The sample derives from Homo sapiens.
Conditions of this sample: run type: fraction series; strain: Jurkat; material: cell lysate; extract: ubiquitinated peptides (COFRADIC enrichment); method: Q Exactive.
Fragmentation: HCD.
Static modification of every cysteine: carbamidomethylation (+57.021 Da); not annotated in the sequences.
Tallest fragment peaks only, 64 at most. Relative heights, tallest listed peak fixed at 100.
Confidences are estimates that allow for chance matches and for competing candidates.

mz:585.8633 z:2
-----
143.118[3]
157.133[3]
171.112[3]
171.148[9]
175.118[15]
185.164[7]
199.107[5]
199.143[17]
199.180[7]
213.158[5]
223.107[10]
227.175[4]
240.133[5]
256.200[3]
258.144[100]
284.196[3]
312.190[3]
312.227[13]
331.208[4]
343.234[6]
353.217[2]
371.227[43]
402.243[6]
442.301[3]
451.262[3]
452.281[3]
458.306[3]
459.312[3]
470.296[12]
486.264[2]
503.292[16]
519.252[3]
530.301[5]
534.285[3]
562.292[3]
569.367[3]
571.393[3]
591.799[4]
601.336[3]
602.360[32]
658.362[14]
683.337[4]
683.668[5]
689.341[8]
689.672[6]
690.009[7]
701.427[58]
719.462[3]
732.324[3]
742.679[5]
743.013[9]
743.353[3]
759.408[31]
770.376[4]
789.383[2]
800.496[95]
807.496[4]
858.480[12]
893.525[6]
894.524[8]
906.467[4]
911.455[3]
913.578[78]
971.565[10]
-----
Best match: (ac)-SKIVVVTAGVR [confident]
Modified residues: acetylation on the N-terminus
Elemental formula: C52H95N15O15
Calculated mass: 1169.7132 Da
Error: -1.0 ppm
Intensity explained: 70%
Bond coverage: 8 of 10
From protein: L-lactate dehydrogenase B chain (LDHB, P07195)
Residues: 90-100
Neutral mass: 1169.712 Da
Order not shown by the fragments: S1-K2, G9-V10
Assigned peaks:
-----
143.118[3] ?
157.133[3] ?
171.112[3] ?
171.148[9] int. VV-28
175.118[15] y1
185.164[7] int. IV-28
199.107[5] ?
199.143[17] int. VV
199.180[7] ?
213.158[5] int. IV
223.107[10] ?
227.175[4] ?
240.133[5] b2-18
256.200[3] ?
258.144[100] b2
284.196[3] ?
312.190[3] ?
312.227[13] int. IVV
331.208[4] y3
343.234[6] a3
353.217[2] b3-18
371.227[43] b3
402.243[6] y4
442.301[3] a4
451.262[3] ?
452.281[3] b4-18
458.306[3] ?
459.312[3] ?
470.296[12] b4
486.264[2] y5-17
503.292[16] y5
519.252[3] ?
530.301[5] ?
534.285[3] ?
562.292[3] ?
569.367[3] b5
571.393[3] ?
591.799[4] ?
601.336[3] ?
602.360[32] y6
658.362[14] ?
683.337[4] ?
683.668[5] ?
689.341[8] ?
689.672[6] ?
690.009[7] ?
701.427[58] y7
719.462[3] ?
732.324[3] ?
742.679[5] ?
743.013[9] ?
743.353[3] ?
759.408[31] ?
770.376[4] ?
789.383[2] ?
800.496[95] y8
807.496[4] ?
858.480[12] ?
893.525[6] ?
894.524[8] ?
906.467[4] ?
911.455[3] ?
913.578[78] y9
971.565[10] ?
-----